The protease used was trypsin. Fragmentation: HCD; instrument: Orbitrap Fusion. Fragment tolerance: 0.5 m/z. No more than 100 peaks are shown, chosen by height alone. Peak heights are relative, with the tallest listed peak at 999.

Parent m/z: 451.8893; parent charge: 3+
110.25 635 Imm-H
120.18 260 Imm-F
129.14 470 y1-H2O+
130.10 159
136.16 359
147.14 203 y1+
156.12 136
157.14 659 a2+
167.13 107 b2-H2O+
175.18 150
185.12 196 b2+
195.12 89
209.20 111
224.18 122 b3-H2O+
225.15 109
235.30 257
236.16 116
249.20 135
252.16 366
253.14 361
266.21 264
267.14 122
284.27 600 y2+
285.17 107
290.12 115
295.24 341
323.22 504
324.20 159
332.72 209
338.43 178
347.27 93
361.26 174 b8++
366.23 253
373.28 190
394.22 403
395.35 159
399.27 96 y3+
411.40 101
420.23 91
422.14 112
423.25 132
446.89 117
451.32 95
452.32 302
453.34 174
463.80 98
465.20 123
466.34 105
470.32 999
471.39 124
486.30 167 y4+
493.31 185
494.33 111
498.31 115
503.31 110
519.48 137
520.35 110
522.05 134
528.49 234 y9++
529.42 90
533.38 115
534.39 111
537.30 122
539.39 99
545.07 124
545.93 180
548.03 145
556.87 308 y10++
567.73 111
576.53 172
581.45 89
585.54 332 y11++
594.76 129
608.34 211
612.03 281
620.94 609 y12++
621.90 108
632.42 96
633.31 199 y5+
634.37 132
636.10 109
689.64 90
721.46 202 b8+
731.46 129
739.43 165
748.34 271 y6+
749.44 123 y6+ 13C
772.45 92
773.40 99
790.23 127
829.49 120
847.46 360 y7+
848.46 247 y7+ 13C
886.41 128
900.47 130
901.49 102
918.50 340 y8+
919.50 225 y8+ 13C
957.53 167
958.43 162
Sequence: LAGGHAVDFSDHK
Probability correct: 99%
Modifications: none | Elemental formula: C59H88N18O19 | Share of listed intensity explained: 36% | Bond coverage: 12 of 12 | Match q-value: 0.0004 | Residues whose order the peaks leave open: none